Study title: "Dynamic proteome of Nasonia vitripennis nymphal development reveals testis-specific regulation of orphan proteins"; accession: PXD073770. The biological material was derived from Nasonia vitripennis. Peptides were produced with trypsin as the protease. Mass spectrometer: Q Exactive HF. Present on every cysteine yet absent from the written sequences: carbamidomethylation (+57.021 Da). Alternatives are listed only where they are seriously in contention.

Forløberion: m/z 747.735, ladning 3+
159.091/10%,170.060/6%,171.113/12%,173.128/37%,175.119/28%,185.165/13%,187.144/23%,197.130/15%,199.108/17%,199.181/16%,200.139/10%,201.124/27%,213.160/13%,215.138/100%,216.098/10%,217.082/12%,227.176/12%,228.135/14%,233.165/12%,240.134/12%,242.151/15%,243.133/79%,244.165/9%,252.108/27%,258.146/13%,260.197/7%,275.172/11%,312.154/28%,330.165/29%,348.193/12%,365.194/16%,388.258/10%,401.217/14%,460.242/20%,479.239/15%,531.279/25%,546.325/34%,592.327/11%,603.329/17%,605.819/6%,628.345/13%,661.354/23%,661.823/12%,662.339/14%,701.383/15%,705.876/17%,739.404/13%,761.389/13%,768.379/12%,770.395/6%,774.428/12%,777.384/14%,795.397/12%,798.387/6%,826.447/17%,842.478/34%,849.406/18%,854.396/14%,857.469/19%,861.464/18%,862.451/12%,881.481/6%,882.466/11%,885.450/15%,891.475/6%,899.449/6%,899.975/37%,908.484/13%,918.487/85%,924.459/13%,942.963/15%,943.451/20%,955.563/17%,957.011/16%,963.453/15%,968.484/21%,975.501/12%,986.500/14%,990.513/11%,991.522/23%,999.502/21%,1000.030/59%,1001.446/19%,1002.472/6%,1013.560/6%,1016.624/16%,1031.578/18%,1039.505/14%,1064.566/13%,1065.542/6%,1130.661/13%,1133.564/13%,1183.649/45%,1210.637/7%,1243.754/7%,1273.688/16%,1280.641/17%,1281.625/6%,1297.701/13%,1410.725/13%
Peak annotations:
275.172: y2 +QK
388.258: y3 +L
546.325: y5 +GT
661.354: y6 +D
774.428: y7 +L
861.464: y8 +S
918.487: y9 +G
1031.578: y10 +I
1273.688: y12 +NQ
1410.725: y13 +H
705.876: y13²⁺
826.447: y15²⁺ +LQ
899.975: y16²⁺ +F
1000.030: y18²⁺ +SL
1064.566: y19²⁺ +E
243.133: b2 +LE
330.165: b3 +S
1210.637: b10
605.819: b10²⁺
258.146: y2-NH3
1013.560: y10-H2O
628.345: y12-H2O²⁺
761.389: y14-NH3²⁺
891.475: y16-NH3²⁺
991.522: y18-NH3²⁺
312.154: b3-H2O
1065.542: b9-NH3
975.501: b18-NH3²⁺
215.138: a2
171.113: internal IG
173.128: internal SL-CO
201.124: internal SL
217.082: internal ES
242.151: internal LQ
252.108: internal HN
348.193: internal SLF
Candidates, best first:
1) LESLFLQHNQIGSLDGTLQK 0.99
Modifications: none | Chemical formula: C99H161N27O32 | Theoretical neutral mass: 2240.1801 Da | Share of listed intensity explained: 48% | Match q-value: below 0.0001 | Observed mass: 2240.183 Da | Stretches of unproven order: L6-Q7, N9-Q10, G16-T17, Q19-K20